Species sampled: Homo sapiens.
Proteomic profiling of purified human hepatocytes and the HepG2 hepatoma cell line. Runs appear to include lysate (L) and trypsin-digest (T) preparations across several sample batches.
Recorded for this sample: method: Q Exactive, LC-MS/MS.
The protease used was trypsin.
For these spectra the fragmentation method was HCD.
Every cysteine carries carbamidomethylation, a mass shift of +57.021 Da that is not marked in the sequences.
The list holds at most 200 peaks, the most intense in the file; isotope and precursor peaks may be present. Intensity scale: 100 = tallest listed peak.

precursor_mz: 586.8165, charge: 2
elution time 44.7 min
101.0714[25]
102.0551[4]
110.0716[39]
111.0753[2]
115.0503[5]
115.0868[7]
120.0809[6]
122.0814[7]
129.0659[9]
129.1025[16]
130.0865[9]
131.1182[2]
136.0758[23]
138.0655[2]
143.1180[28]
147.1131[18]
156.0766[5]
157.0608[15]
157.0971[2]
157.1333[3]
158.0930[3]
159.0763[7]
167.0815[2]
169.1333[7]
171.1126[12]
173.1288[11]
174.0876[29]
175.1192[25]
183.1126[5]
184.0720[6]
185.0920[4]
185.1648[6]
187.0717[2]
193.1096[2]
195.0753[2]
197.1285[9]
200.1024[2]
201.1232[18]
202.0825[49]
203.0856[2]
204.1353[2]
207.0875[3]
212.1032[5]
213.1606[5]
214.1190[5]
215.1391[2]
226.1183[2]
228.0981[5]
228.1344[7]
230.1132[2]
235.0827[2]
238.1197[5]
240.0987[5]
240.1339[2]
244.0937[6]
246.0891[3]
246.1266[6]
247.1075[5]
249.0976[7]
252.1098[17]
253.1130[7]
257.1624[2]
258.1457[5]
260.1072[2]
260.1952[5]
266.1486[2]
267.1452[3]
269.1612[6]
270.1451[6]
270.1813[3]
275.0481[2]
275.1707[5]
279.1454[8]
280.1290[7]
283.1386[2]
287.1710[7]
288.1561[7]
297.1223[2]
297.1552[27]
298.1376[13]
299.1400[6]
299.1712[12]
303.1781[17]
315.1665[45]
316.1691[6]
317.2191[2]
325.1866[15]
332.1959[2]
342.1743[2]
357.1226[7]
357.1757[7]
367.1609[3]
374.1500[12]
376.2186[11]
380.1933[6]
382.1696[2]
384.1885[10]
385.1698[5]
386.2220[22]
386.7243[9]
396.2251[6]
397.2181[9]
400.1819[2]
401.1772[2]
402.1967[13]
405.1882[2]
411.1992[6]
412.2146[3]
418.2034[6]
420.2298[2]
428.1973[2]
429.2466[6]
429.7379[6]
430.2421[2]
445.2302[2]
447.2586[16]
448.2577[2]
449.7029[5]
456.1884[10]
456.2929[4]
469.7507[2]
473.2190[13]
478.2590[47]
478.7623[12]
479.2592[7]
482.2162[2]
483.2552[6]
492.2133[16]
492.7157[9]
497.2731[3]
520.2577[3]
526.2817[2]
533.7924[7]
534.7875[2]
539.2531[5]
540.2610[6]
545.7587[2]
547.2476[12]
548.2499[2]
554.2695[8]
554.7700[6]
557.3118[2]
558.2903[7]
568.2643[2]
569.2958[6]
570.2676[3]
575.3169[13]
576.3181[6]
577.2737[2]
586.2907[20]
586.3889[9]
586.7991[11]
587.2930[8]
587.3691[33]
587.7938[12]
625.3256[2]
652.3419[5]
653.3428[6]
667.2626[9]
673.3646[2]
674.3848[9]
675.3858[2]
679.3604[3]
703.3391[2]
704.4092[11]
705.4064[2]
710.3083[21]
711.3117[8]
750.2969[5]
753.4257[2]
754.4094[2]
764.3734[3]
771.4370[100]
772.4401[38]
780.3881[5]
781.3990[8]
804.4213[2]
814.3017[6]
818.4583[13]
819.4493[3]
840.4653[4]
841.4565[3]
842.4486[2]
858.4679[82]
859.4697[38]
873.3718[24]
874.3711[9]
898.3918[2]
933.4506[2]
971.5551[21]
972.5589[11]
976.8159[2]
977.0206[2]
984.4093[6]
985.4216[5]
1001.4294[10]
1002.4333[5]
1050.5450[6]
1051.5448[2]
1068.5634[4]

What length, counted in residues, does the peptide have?
A total of 11 residues.

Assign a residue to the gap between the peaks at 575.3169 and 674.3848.
The observed gap, 99.0679, agrees with the residue mass of valine (V), 99.0684.

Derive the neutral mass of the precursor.
The expression (m/z − 1.00728) × 2 evaluates to 1171.618 Da.

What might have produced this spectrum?
NSLSPVQATQK 0.99

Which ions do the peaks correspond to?
y7+ = 771.4370, y8+ = 858.4679, b2+ = 202.0825, b3+ = 315.1665, y7+ 13C = 772.4401, y8+ 13C = 859.4697, a2+ = 174.0876, b3-H2O+ = 297.1552, Q immonium = 101.0714, y7++ = 386.2220, y9+ = 971.5551, internal SL = 201.1232, y1+ = 147.1131, y1-H2O+ = 129.1025, y4+ = 447.2586, internal PVQ = 325.1866, y5+ = 575.3169, b3-NH3+ = 298.1376, b4+ = 402.1967, internal VQA = 299.1712, internal SL-CO = 173.1288, y3+ = 376.2186, y9+ 13C = 972.5589, b4-H2O+ = 384.1885, y1-NH3+ = 130.0865, y7++ 13C = 386.7243, internal PV = 197.1285, y6+ = 674.3848, y5-NH3+ = 558.2903, internal SLS = 288.1561, internal PV-CO = 169.1333, a3+ = 287.1710, internal VQ = 228.1344, y8++ = 429.7379, b2-H2O+ = 184.0720, b3-NH3+ 13C = 299.1400, b3+ 13C = 316.1691, internal SLS-H2O = 270.1451, y5+ 13C = 576.3181, internal PVQA = 396.2251, y4-H2O+ = 429.2466, y2+ = 275.1707, b4-NH3+ = 385.1698, b8-NH3+ = 780.3881, y2-NH3+ = 258.1457, internal SL-H2O = 183.1126, internal TQ-H2O = 212.1032, internal SP = 185.0920, y8-H2O+ = 840.4653, internal PVQAT = 497.2731, internal SP-H2O = 167.0815, y7-NH3+ = 754.4094, y2-H2O+ = 257.1624, y6+ 13C = 675.3858, y4+ 13C = 448.2577, y7-H2O+ = 753.4257, internal TQ = 230.1132, y8++ 13C = 430.2421, internal QA = 200.1024, b2+ 13C = 203.0856, internal SP-CO = 157.0971

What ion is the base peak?
m/z 771.4370 is labelled y7+, which refers to the last 7 residues (PVQATQK), charge 1+.

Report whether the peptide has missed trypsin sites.
No site was missed.